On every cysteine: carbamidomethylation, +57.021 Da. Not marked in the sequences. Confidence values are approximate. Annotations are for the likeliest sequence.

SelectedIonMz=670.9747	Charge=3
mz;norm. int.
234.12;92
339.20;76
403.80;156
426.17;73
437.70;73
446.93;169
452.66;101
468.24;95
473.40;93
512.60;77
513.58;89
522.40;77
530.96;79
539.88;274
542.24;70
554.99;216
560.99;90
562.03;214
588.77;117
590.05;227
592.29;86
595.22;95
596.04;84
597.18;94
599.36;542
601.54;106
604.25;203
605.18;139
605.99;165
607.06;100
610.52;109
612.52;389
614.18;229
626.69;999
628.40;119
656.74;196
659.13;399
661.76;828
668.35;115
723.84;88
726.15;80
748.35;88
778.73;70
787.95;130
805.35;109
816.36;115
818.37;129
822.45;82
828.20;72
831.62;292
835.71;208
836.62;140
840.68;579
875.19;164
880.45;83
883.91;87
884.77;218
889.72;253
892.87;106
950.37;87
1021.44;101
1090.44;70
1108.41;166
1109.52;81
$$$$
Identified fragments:
- y(2), 234.12
- y(5), 592.29
- y(8), 950.37
- y(9), 1021.44
- y(10), 1108.41
- y(10)++, 554.99
- y(13)++, 723.84
- y(14)++, 787.95
- b(10)++, 588.77
- b(15)++, 889.72
- y(7)-NH3, 818.37
- y(10)-H2O, 1090.44
- y(14)-H2O++, 778.73
- y(15)-H3PO4++, 822.45
- b(3)-H3PO4, 339.20
- b(4)-H3PO4, 468.24
- b(6)-H3PO4, 668.35
- b(6)-H2O, 748.35
- b(7)-H3PO4, 805.35
- b(8)-H3PO4++, 446.93
- b(9)-H2O++, 522.40
- b(10)-H3PO4++, 539.88
- b(11)-H3PO4++, 604.25
- b(12)-H3PO4++, 661.76
- b(15)-H3PO4++, 840.68
- b(15)-H2O++, 880.45
- b(16)-H3PO4++, 883.91
- y(10) 13C, 1109.52
ID: RLS[Phospho]ESLHSADENKTESK
ID confidence: 0.70
Other candidates: RLSES[Phospho]LHSADENKTESK (0.25)
Positional isomers that this scan does not fully resolve.
From protein: Biorientation of chromosomes in cell division protein 1-like 1 (Bod1l, E9Q6J5) | Location: 630-646 | Species: Mus musculus

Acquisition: The sample comes from Mus musculus. Instrument = LTQ Orbitrap Elite. Low-resolution MS/MS; allow 0.5 m/z on fragment masses.